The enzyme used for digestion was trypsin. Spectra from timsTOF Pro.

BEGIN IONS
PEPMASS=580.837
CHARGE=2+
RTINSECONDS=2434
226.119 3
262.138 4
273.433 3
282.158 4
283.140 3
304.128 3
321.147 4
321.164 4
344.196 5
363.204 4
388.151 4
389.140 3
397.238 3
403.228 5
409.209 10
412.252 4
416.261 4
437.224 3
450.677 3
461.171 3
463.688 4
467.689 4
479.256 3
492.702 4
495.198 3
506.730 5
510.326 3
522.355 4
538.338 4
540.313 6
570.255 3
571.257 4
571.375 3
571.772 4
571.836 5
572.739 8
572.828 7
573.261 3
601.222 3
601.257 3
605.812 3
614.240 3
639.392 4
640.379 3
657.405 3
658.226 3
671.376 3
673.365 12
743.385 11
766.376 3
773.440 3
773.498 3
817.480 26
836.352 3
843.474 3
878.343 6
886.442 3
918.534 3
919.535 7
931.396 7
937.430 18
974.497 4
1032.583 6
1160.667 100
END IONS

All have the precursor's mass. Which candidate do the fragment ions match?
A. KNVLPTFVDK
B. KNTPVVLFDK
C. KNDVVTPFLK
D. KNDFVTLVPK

B.

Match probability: 99%
Peak annotations: 262.14 y2, 409.21 y3, 817.48 y7, 918.53 y8, 1032.58 y9, 344.20 b3, 540.31 b5, 639.39 b6, 226.12 b2-NH3, 571.84 p-H2O++, 1160.67 p